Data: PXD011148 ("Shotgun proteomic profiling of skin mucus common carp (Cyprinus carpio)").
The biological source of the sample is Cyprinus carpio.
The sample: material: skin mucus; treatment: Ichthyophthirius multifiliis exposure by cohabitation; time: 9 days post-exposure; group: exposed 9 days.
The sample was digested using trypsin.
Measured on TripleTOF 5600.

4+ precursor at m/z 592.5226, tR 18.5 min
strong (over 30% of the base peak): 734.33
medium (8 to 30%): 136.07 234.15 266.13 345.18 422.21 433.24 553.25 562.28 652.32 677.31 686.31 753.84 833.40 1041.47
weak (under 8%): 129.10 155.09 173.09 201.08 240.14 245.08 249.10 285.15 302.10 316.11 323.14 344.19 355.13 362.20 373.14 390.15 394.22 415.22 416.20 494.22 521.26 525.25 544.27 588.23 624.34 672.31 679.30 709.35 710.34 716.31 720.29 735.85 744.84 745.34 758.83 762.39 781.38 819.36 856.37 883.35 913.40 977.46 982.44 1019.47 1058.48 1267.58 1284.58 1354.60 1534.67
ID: HQGVMVGM[Oxidation]GQKDSYVGDEAQSK (very strong)
Elemental formula: C97H155N29O36S2; Precursor mass error: -0.8 ppm; Matched intensity: 79%; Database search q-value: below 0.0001; Neutral mass: 2366.061 Da
Peak labels:
234.15: y2
362.20: y3
433.24: y4
562.28: y5
677.31: y6
734.33: y7
833.40: y8
266.13: b2
422.21: b4
553.25: b5
652.32: b6
709.35: b7
856.37: b8
913.40: b9
1041.47: b10
1284.58: b12
686.31: b13 2+
1534.67: b14
344.19: y3-H2O
345.18: y3-NH3
415.22: y4-H2O
544.27: y5-H2O
716.31: y7-H2O
249.10: b2-NH3
977.46: b10-CH4SO
1354.60: b13-NH3
758.83: b14-H2O 2+
245.08: int(DE)
285.15: int(QGV)
302.10: int(GDE)
316.11: int(DEA)
373.14: int(GDEA)
416.20: int(QGVM)
494.22: int(KDSY)
136.07: immonium Y